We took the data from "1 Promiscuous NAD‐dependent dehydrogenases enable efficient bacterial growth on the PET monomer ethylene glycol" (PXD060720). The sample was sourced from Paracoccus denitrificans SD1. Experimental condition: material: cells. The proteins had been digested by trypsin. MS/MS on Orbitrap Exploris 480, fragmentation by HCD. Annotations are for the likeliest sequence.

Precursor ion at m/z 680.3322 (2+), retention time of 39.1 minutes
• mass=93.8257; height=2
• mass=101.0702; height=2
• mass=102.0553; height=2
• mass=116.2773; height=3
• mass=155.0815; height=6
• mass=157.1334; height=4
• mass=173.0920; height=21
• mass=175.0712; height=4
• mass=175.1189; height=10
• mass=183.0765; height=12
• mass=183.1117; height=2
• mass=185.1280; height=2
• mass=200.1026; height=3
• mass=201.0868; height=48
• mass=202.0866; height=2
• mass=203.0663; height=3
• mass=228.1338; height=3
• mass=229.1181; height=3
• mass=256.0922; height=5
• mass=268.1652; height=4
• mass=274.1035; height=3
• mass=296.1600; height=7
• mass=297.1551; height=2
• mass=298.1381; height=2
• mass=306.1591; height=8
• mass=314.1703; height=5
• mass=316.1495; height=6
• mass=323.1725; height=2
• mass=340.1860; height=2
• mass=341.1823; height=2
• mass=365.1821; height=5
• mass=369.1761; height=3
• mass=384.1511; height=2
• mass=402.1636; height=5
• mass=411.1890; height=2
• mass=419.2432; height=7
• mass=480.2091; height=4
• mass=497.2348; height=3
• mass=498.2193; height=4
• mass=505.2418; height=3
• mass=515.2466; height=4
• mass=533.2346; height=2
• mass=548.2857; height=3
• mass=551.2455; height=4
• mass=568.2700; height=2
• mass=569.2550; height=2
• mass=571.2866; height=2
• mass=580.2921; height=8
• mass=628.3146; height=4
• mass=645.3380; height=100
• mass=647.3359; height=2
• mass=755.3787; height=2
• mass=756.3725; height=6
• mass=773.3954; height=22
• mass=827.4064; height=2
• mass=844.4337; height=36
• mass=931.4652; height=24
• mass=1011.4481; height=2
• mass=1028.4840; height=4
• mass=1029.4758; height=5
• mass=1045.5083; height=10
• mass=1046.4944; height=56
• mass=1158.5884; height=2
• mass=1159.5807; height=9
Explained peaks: 101.0702 is imm(Q) | 102.0553 is a1 | 157.1334 is internal AL-CO | 173.0920 is a2 | 175.0712 is internal N[Deamidated]S-CO | 175.1189 is y1 | 183.0765 is b2-H2O | 185.1280 is internal AL | 200.1026 is internal AQ | 201.0868 is b2 | 203.0663 is internal N[Deamidated]S | 229.1181 is internal LN[Deamidated] | 256.0922 is internal N[Deamidated]SA-H2O | 274.1035 is internal N[Deamidated]SA | 296.1600 is b3-H2O | 297.1551 is internal AQP | 298.1381 is internal LN[Deamidated]S-H2O | 306.1591 is y2 | 314.1703 is b3 | 316.1495 is internal LN[Deamidated]S | 340.1860 is internal PEL | 402.1636 is internal N[Deamidated]SAQ | 411.1890 is b4-H2O | 419.2432 is y3 | 498.2193 is b5-H2O | 548.2857 is y4 | 569.2550 is b6-H2O | 571.2866 is y10-H2O++ | 580.2921 is y10++ | 628.3146 is y5-NH3 | 645.3380 is y5 | 756.3725 is y6-NH3 | 773.3954 is y6 | 827.4064 is y7-NH3 | 844.4337 is y7 | 931.4652 is y8 | 1028.4840 is y9-H2O | 1029.4758 is y9-NH3 | 1046.4944 is y9 | 1159.5807 is y10
Top candidate: EALN[Deamidated]SAQPELMR (99%)
Mods: deamidation on N4 | Elemental formula: C56H94N16O21S | Calculated mass: 1358.6500 Da | Bonds covered: 10 of 11 | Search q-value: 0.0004 | Source protein: Small ribosomal subunit protein bS20 (rpsT, A1BAN4) | Position in protein: 49-60 | Protein's organism: Paracoccus denitrificans | Measured neutral mass: 1358.650 Da | Order taken from the database: E1-A2